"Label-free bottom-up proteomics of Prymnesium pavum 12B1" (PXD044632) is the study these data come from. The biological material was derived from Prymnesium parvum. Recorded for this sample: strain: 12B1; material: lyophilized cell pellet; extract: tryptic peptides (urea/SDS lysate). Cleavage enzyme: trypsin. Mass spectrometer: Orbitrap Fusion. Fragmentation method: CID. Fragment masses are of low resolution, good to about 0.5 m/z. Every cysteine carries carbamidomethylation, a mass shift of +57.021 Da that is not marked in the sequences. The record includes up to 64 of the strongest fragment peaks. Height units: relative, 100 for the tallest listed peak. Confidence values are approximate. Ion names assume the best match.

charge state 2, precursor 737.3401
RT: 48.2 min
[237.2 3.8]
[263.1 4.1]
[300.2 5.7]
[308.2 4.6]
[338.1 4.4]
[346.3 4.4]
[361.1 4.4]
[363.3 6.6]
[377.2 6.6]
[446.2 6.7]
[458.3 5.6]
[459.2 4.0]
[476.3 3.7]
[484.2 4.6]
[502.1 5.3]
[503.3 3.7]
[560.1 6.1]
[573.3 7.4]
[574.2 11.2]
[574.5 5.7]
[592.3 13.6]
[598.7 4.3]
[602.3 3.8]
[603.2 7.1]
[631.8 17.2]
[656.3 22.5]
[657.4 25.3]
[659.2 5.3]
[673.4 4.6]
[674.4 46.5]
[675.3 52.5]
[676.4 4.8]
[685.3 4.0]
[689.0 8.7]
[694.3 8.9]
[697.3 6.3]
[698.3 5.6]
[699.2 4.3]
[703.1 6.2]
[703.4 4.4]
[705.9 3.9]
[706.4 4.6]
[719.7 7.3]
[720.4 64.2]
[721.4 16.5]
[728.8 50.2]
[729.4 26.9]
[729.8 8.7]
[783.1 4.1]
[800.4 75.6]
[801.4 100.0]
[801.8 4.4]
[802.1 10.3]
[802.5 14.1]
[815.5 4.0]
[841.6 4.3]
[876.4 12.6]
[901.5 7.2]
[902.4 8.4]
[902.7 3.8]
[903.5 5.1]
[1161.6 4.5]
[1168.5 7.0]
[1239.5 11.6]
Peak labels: y4 (446.2), y6 (703.4), y7 (800.4), y8 (901.5), b4 (502.1), b5 (573.3), b6 (674.4), y6-H2O (685.3), b4-H2O (484.2), b6-H2O (656.3)
Rank 1: VLCEATPPCDGVR (90%)
Calculated monoisotopic mass: 1472.6752 Da
Protein's organism: Prymnesium parvum
Order not shown by the fragments: V1-E4, P8-C9, D10-R13